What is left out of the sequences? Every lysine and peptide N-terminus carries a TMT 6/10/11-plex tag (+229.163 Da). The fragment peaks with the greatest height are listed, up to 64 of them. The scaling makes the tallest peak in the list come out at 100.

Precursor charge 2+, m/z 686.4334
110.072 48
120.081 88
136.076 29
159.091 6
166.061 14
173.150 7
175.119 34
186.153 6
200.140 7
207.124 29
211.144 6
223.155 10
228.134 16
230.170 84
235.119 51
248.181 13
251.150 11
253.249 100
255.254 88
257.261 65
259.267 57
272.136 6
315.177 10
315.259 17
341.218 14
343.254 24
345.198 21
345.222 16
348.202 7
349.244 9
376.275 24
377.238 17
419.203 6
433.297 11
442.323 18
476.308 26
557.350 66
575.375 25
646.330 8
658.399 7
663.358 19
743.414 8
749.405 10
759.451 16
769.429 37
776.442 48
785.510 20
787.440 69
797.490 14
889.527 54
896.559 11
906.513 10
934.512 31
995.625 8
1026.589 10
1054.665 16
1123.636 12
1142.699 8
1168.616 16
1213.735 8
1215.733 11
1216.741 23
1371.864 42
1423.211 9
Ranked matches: {"FVVPLIEGLR": 0.99}
Mods: only the fixed ones
Monoisotopic mass: 1370.8489 Da
Error: +2.5 ppm
Protein match: C2 domain-containing protein (KIW84_046505, A0A9D4XM08)
Protein's organism: Pisum sativum
Observed mass: 1370.852 Da
Order not fixed by the main ion series: P4-L5, I6-E7, G8-L9
Peaks accounted for: 175.119 (y1 +R) | 345.222 (y3 +GL) | 797.490 (y7) | 896.559 (y8 +V) | 995.625 (y9 +V) | 377.238 (b1 +F) | 476.308 (b2 +V) | 575.375 (b3 +V) | 785.510 (b5 +PL) | 349.244 (a1) | 1371.864 (prec) | 120.081 (imm(F)) | 230.170 (tag ion)
Probably mixed in: IVDETFPHLLNIFNR/3 at m/z 686.39, with 442.323 (b2) | 557.350 (b3) | 663.358 (y5) | 776.442 (y6) | 787.440 (b5) | 889.527 (y7) | 934.512 (b6) | 1026.589 (y8) | 1123.636 (y9) | 1168.616 (b8)

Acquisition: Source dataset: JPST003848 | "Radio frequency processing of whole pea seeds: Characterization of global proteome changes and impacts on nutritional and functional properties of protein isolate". The origin of the sample is Lathyrus oleraceus subsp. oleraceus. Sample details: material: seed protein isolate. The protein sample was treated with trypsin for digestion. Data were collected on Q Exactive.